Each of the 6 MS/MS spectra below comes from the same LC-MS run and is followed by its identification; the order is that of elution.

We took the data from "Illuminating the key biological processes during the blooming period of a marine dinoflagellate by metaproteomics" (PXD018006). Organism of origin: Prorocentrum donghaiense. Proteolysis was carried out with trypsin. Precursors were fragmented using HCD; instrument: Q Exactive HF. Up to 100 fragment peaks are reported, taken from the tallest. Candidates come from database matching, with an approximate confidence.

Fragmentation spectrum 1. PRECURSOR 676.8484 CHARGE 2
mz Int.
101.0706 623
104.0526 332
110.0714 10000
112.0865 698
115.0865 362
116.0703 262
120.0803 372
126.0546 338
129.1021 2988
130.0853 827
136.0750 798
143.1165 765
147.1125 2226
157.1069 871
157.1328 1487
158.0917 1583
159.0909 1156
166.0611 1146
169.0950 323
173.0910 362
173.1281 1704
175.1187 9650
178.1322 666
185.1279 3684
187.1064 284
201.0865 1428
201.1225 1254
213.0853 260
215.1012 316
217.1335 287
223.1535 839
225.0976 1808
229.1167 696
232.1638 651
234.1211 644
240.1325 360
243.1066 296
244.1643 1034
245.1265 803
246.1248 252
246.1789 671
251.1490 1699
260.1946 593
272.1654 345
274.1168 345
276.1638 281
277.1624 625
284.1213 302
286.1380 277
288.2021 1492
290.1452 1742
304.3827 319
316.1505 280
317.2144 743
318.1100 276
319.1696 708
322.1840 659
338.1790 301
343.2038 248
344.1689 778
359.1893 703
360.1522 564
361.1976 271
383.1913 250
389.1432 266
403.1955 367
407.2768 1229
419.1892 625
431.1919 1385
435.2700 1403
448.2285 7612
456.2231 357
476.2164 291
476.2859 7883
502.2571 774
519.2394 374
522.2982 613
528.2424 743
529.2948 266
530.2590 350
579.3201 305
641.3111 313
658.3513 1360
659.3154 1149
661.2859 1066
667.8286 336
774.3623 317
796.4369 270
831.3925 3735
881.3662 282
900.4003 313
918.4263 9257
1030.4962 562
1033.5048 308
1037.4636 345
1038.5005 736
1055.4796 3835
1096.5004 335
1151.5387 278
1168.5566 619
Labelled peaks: {"imm. H": 110.0714, "y1": 175.1187, "y8": 918.4263, "y9": 1055.4796, "y7": 831.3925, "b2": 185.1279, "internal HS": 225.0976, "y2": 290.1452, "internal IH": 251.1490, "y1-NH3": 158.0917, "a2": 157.1328, "b4": 435.2700, "a4": 407.2768, "y5": 661.2859, "y1-H2O": 157.1069, "internal IH-CO": 223.1535, "y9^2": 528.2424, "imm. R-NH3": 112.0865, "internal AIH": 322.1840, "y3": 419.1892, "imm. Q": 101.0706, "y10": 1168.5566, "b5": 522.2982, "y9-H2O^2": 519.2394, "y9-H2O": 1037.4636, "y6": 774.3623, "y8-H2O": 900.4003, "b6": 579.3201, "internal IHS": 338.1790, "internal NQ": 243.1066, "y10-NH3": 1151.5387}
Putative peptide: IAIHSGLNQEDR
Est. probability: 99%

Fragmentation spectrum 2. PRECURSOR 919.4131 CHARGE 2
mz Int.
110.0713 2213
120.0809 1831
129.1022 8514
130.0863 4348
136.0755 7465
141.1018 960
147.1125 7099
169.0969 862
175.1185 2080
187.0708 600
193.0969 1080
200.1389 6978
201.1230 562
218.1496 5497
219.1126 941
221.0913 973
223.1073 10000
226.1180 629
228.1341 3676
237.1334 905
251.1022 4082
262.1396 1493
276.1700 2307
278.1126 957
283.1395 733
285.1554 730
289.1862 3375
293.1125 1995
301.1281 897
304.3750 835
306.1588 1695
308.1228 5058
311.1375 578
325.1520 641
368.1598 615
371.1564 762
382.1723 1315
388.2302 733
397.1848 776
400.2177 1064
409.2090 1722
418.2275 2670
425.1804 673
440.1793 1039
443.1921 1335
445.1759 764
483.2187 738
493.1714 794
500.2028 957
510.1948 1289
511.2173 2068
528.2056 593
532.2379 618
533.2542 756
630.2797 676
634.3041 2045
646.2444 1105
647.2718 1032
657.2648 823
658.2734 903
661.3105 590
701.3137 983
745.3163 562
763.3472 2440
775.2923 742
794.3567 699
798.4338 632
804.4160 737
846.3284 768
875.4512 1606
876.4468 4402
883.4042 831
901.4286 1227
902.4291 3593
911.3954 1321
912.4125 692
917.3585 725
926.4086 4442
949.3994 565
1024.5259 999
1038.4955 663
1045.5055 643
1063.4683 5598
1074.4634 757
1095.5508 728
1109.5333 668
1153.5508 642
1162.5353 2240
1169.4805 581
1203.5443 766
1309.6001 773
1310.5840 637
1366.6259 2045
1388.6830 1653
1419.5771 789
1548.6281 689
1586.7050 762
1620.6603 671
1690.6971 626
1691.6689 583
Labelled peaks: {"a2": 223.1073, "y1-H2O": 129.1022, "imm. Y": 136.0755, "y1": 147.1125, "y2-H2O": 200.1389, "y9": 1063.4683, "y2": 218.1496, "b3": 308.1228, "y8": 926.4086, "y1-NH3": 130.0863, "b2": 251.1022, "y3": 289.1862, "y4": 418.2275, "y7": 763.3472, "y10": 1162.5353, "imm. H": 110.0713, "y6": 634.3041, "y12": 1366.6259, "internal YE": 293.1125, "imm. F": 120.0809, "b8": 911.3954, "b5-H2O": 510.1948, "internal YG-CO": 193.0969, "y4-H2O": 400.2177, "internal YG": 221.0913, "internal GYG": 278.1126, "internal VH": 237.1334, "b6-H2O isotope": 658.2734, "internal HY": 301.1281, "a8": 883.4042, "b6-H2O": 657.2648, "b12": 1419.5771, "y11": 1309.6001, "y14": 1586.7050, "b9": 1074.4634, "y5": 533.2542, "b13": 1548.6281, "internal GYGF": 425.1804, "b15": 1690.6971, "y9^2": 532.2379, "internal YGF": 368.1598, "b5": 528.2056, "y2-NH3": 201.1230}
Putative peptide: SYGYGFVHYETDEAAK at M+1
Est. probability: 99%
Protein match: RRM domain-containing protein (PCOR1329_LOCUS5563, A0ABN9PSG7)

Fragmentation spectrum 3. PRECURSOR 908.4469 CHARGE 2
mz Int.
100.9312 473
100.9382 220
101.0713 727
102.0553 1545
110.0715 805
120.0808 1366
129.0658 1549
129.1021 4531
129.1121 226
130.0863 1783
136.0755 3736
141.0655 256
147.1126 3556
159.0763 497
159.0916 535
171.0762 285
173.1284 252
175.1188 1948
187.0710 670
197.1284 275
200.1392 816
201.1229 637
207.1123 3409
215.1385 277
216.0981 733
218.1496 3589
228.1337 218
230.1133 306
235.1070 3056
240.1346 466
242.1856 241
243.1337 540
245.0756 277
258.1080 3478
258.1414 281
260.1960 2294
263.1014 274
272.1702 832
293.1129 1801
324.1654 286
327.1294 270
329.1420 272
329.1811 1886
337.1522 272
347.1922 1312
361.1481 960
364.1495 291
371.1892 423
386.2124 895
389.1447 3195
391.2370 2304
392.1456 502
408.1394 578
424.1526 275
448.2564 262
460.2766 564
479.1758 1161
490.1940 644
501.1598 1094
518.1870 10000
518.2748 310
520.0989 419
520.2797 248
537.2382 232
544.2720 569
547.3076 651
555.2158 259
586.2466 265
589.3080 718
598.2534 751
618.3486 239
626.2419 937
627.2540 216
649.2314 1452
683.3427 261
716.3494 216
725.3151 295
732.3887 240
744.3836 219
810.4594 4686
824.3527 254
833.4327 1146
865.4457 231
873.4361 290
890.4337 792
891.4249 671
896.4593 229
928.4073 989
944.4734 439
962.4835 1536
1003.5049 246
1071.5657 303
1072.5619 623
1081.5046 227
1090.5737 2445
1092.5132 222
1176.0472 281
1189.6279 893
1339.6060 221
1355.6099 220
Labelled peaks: {"y1-H2O": 129.1021, "imm. Y": 136.0755, "y2": 218.1496, "y1": 147.1126, "a2": 207.1123, "b2": 235.1070, "y10": 1090.5737, "y3-H2O": 329.1811, "y1-NH3": 130.0863, "imm. E": 102.0553, "y9": 962.4835, "imm. F": 120.0808, "y3": 347.1922, "b4": 479.1758, "y8": 833.4327, "b5": 626.2419, "y2-H2O": 200.1392, "a5": 598.2534, "y5": 547.3076, "y2-NH3": 201.1229, "y10-H2O": 1072.5619, "internal YED": 408.1394, "y4": 460.2766, "internal EDF": 392.1456, "y9-H2O": 944.4734, "b6": 725.3151, "b3": 364.1495, "y7": 732.3887, "y6": 618.3486, "b12": 1355.6099}
Putative peptide: AYEDFVKETNASIEAK at M+1
Est. probability: 99%
Protein match: Uncharacterized protein (PCOR1329_LOCUS51593, A0ABN9UW15)

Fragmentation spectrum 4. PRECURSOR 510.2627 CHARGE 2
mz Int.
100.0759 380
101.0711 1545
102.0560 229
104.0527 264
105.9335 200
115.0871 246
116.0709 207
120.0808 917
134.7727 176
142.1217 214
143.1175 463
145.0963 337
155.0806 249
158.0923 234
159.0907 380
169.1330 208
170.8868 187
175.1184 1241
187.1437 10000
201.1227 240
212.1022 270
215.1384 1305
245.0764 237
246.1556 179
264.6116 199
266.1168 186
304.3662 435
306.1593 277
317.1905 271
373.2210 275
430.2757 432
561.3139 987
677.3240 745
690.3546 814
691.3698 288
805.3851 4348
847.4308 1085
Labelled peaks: {"a2": 187.1437, "y7": 805.3851, "b2": 215.1384, "y1": 175.1184, "y5": 561.3139, "y6": 690.3546, "y4": 430.2757, "y3": 317.1905, "imm. M": 104.0527, "internal DE": 245.0764, "y1-NH3": 158.0923, "imm. E": 102.0560, "y2": 246.1556}
Putative peptide: TLDEMLAAR
Est. probability: 99%

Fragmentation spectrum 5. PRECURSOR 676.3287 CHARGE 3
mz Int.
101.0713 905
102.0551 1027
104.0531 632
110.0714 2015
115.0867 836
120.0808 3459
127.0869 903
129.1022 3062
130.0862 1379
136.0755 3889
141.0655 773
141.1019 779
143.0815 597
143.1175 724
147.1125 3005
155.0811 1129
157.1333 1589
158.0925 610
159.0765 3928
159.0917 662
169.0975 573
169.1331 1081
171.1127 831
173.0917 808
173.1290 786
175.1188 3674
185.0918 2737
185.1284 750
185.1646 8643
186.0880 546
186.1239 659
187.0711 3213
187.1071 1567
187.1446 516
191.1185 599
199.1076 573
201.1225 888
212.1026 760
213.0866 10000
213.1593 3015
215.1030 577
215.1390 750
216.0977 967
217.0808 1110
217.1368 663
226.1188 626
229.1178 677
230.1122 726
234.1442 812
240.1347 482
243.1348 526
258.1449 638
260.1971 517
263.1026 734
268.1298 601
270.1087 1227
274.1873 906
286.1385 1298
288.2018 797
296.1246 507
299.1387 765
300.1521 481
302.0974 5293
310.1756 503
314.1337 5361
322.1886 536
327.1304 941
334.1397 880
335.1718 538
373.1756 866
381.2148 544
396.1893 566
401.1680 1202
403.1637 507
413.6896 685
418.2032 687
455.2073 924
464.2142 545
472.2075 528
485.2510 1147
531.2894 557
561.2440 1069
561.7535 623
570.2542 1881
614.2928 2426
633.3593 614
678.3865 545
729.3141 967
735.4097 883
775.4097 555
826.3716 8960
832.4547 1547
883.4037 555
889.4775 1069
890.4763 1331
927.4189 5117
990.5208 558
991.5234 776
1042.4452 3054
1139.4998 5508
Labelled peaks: {"b3": 302.0974, "a2": 159.0765, "imm. Y": 136.0755, "imm. F": 120.0808, "b2": 187.0711, "y1-H2O": 129.1022, "y1": 147.1125, "y8": 832.4547, "y1-NH3": 130.0862, "y9 isotope": 890.4763, "internal ADV": 286.1385, "b4": 401.1680, "y9": 889.4775, "y7": 735.4097, "internal AFD": 334.1397, "y10 isotope": 991.5234, "internal GPG": 212.1026, "internal ASA": 230.1122, "internal GPA": 226.1188, "y10": 990.5208, "y11^2": 531.2894, "y6": 678.3865, "b5": 472.2075, "y2": 310.1756}
Putative peptide: DADVAFDASAATGPGPAVTYK at M+3
Est. probability: 99%
Protein match: Peptidylprolyl isomerase (PCOR1329_LOCUS22403, A0ABN9RQ10)

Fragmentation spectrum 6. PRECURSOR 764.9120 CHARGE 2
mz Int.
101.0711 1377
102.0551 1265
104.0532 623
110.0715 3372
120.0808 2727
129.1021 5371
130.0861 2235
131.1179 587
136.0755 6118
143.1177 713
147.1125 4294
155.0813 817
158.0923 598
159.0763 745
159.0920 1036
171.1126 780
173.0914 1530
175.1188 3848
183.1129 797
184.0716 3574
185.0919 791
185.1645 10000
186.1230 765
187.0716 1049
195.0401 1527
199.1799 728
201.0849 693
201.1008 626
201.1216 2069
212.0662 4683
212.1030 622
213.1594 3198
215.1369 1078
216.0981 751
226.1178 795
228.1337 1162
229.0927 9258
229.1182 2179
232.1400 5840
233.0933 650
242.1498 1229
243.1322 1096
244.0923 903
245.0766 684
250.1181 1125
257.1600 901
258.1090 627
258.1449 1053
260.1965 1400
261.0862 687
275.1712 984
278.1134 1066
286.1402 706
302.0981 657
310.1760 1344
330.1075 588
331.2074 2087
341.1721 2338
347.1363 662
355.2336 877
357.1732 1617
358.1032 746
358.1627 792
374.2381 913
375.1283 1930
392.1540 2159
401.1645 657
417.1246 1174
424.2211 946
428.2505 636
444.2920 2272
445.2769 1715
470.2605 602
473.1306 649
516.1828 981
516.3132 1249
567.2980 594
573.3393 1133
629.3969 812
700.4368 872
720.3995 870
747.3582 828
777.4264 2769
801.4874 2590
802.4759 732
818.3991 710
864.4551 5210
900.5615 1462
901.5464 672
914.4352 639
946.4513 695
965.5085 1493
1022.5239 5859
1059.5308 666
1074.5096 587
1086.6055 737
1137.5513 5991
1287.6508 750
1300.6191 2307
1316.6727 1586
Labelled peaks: {"a2": 185.1645, "y1-H2O": 129.1021, "y1": 147.1125, "b2": 213.1594, "y8": 801.4874, "y1-NH3": 130.0861, "y4": 445.2769, "y13": 1316.6727, "y9": 900.5615, "imm. Q": 101.0711, "b3-H2O": 310.1760, "imm. E": 102.0551, "y5": 516.3132, "internal AAV": 242.1498, "internal N(+0.98)DGE": 417.1246, "y2-NH3": 258.1449, "y2": 275.1712, "y3": 374.2381, "y2-H2O": 257.1600, "internal LAAV": 355.2336, "y7": 700.4368, "y6": 629.3969, "y11": 1086.6055, "internal GEV": 286.1402, "internal IN(+0.98)DG": 401.1645, "internal DGE": 302.0981, "y4-NH3": 428.2505}
Putative peptide: VIN(+0.98)DGEVTALAAVQK
Est. probability: 95%